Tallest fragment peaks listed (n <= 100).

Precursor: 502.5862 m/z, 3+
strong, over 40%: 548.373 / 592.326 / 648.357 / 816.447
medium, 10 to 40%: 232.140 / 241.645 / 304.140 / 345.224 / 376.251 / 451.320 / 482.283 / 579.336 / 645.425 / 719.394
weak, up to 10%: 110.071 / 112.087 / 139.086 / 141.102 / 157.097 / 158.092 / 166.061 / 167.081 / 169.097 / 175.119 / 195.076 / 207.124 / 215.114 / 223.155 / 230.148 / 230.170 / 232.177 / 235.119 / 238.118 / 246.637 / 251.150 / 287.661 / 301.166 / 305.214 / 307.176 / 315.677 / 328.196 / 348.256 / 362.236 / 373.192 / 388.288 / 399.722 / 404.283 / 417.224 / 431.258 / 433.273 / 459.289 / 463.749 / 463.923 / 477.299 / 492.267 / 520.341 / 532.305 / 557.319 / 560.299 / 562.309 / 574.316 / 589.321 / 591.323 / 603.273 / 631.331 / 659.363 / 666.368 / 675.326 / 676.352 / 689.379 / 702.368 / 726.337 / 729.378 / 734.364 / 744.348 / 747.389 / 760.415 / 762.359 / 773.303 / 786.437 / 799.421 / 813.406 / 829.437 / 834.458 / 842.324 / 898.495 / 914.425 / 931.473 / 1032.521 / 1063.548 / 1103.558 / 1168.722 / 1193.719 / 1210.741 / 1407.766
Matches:
1) (+304.21)-ATDPAS(+79.97)PHIGR [99%]
Modified residues: a TMTpro tag on the N-terminus and phosphorylation on S6; Theoretical neutral mass: 1504.7360 Da; Error: +0.5 ppm; Neutral mass: 1504.737 Da; Residues the ladder does not order: none
Peak identities: 110.07 imm H; 112.09 imm R-NH3; 141.10 int(PA-CO); 158.09 y_1-NH3; 169.10 int(PA); 175.12 y_1; 207.12 int(PH-CO); 215.11 y_2-NH3; 223.16 int(HI-CO); 232.14 y_2; 235.12 int(PH); 241.65 y_4^2; 251.15 int(HI); 305.21 tag ion; 328.20 y_3-NH3; 345.22 y_3; 348.26 a_1; 376.25 b_1; 459.29 b_2-H2O; 477.30 b_2; 482.28 y_4; 562.31 y_5-NH3; 574.32 b_3-H2O; 579.34 y_5; 592.33 b_3; 648.36 y_6-H3PO4; 689.38 b_4; 719.39 y_7-H3PO4; 760.42 b_5; 816.45 y_8-H3PO4; 829.44 b_6-H3PO4; 914.43 y_8; 931.47 y_9-H3PO4; 1032.52 y_10-H3PO4; 1063.55 b_8-H3PO4

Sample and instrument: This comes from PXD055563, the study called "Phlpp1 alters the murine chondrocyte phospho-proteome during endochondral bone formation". The origin of the sample is Mus musculus. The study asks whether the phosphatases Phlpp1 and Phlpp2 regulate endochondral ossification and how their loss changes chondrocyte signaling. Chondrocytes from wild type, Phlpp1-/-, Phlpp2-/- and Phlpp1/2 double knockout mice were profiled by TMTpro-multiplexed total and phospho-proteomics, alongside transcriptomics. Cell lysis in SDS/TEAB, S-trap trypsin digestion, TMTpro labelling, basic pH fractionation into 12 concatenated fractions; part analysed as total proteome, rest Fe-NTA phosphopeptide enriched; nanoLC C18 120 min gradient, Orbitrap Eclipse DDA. The sample: material: chondrocytes; extract: phosphopeptide enriched (Fe-NTA); fraction: 11. The digesting enzyme was trypsin.